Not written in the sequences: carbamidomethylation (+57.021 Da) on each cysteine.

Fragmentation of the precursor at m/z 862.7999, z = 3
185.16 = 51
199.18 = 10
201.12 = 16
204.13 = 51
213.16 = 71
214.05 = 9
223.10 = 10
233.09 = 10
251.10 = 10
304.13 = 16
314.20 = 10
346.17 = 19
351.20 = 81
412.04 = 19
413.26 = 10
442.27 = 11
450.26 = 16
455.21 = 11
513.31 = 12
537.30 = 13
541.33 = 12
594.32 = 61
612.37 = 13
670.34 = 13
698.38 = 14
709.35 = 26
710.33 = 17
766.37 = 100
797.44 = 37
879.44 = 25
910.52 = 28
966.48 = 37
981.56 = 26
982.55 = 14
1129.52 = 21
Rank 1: VLVTGAAGQIAYSLLYSIGN[Deamidated]GSVFGK
Confidence: firm
Runners-up: none found
Mods: deamidation on N20
Monoisotopic mass: 2585.3741 Da
Error: +1.5 ppm
Protein: Malate dehydrogenase, cytoplasmic (Mdh1, P14152)
Organism: Mus musculus
Neutral mass: 2585.378 Da
Stretches of unproven order: V1-L2, V3-A6, G8-Q9, Y12-Y16, S22-V23, G25-K26
Marked peaks: 185.16 -> a2 | 201.12 -> int. VT | 204.13 -> y2 | 213.16 -> b2 | 223.10 -> int. YS-CO | 233.09 -> int. YS-H2O | 251.10 -> int. YS | 314.20 -> int. LVT | 346.17 -> y7-H2O^2+ | 351.20 -> y3 | 537.30 -> y5 | 541.33 -> b6 | 594.32 -> y6 | 612.37 -> b7 | 709.35 -> y7 | 766.37 -> y8 | 797.44 -> b9 | 879.44 -> y9 | 910.52 -> b10 | 966.48 -> y10 | 981.56 -> b11

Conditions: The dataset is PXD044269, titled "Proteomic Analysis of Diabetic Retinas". Taxon: Mus musculus. The sample: strain: C57BL/6J; material: retina; extract: global proteome (no glycan enrichment). The protease here was trypsin. Acquisition instrument: LTQ Orbitrap Velos.